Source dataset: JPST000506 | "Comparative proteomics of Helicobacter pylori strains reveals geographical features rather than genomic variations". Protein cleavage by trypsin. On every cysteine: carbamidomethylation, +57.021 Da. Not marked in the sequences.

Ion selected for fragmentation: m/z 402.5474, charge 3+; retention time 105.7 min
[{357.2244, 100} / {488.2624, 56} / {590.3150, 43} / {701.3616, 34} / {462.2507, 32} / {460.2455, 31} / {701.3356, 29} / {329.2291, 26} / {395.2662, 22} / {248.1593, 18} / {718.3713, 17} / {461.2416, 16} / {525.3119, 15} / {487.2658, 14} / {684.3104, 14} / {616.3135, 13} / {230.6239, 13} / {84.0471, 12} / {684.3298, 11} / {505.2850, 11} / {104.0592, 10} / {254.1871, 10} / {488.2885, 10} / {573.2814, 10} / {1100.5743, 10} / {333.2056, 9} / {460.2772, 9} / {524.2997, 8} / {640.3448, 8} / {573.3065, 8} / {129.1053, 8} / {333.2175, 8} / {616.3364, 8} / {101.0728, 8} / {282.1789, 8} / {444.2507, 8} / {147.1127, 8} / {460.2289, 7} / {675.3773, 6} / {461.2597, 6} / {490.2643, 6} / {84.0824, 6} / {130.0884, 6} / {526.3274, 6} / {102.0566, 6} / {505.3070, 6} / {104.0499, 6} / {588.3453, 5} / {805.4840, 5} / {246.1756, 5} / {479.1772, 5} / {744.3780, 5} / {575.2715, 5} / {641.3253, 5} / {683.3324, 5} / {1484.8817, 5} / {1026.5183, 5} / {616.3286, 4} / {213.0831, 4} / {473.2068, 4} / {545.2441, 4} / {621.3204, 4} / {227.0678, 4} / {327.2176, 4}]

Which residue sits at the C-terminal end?
Residue: lysine (K).

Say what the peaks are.
147.11 (y1); 333.22 (y3); 462.25 (y4); 590.32 (y5); 718.37 (y6); 357.22 (b3); 488.26 (b4); 616.33 (b5); 744.38 (b6); 130.09 (y1-NH3); 444.25 (y4-H2O); 573.28 (y5-NH3); 701.34 (y6-NH3); 329.23 (a3); 104.05 (immonium M)

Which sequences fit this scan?
RSLMQQESVK
Posterior probability: 99%

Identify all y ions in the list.
y1, y3, y4, y5 and y6.

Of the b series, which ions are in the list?
b3, b4, b5 and b6.

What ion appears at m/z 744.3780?
m/z 744.3780, ion b6, the first 6 residues (RSLMQQ), charge 1+.